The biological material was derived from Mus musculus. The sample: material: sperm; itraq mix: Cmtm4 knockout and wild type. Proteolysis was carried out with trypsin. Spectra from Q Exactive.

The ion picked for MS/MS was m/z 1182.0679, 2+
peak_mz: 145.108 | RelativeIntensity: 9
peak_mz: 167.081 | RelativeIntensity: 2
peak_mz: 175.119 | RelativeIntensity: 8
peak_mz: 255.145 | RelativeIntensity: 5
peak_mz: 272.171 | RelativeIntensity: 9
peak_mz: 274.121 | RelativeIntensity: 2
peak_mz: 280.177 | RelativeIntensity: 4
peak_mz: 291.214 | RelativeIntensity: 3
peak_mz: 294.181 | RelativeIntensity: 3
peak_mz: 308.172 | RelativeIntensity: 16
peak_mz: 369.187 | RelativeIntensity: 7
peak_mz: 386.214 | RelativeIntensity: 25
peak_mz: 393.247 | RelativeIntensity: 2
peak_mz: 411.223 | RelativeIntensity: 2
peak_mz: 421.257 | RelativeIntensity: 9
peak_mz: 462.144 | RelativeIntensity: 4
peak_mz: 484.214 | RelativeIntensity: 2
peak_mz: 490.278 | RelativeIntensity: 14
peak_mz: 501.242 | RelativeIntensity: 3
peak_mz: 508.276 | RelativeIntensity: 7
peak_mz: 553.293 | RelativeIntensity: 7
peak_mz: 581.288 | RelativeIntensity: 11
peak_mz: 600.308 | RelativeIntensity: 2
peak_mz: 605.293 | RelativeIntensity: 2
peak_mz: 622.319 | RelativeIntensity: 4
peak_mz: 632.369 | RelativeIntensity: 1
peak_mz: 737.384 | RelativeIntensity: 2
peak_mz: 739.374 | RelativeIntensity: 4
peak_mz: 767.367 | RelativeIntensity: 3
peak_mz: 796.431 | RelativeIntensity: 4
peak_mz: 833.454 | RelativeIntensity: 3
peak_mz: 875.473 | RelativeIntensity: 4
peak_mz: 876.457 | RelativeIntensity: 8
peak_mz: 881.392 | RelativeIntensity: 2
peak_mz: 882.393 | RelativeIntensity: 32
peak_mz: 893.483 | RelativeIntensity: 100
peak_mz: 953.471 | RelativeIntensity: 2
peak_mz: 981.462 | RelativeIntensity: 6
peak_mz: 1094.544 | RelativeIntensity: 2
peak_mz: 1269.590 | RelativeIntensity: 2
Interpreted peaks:
| m/z | ion |
|---|---|
| 145.108 | whole tag |
| 175.119 | y(1) |
| 255.145 | y(2)-NH3 |
| 272.171 | y(2) |
| 274.121 | int LC[Carbamidomethyl] |
| 280.177 | a(1) |
| 294.181 | int PPV |
| 308.172 | b(1) |
| 369.187 | y(3)-NH3 |
| 386.214 | y(3) |
| 393.247 | int PPVV |
| 411.223 | int PVVD |
| 421.257 | b(2) |
| 462.144 | int C[Carbamidomethyl]WD |
| 484.214 | y(4)-NH3 |
| 501.242 | y(4) |
| 508.276 | int PPVVD |
| 553.293 | a(3) |
| 581.288 | b(3) |
| 600.308 | y(5) |
| 622.319 | int PPVVDN |
| 739.374 | a(4) |
| 767.367 | b(4) |
| 796.431 | y(7) |
| 875.473 | y(8)-H2O |
| 876.457 | y(8)-NH3 |
| 882.393 | b(5) |
| 893.483 | y(8) |
| 953.471 | a(6) |
| 981.462 | b(6) |
| 1094.544 | b(7) |
| 1269.590 | y(11) |
Possible sequences:
  [iTRAQ4plex]-YLC[Carbamidomethyl]WDVLC[Carbamidomethyl]TDPPVVDNPR (confident)
PTMs: an iTRAQ 4-plex tag on the N-terminus, carbamidomethylation on C3 and carbamidomethylation on C8; Formula: C102[13C]3H159N26[15N]O31S2; Error: +0.2 ppm; Share of listed intensity explained: 91%; Backbone bonds with an ion: 14 of 17; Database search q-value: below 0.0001; Protein match: Lysosomal alpha-mannosidase (Man2b1, O09159); Location: 266-283; Residues the ladder does not order: C8-D10, P12-V13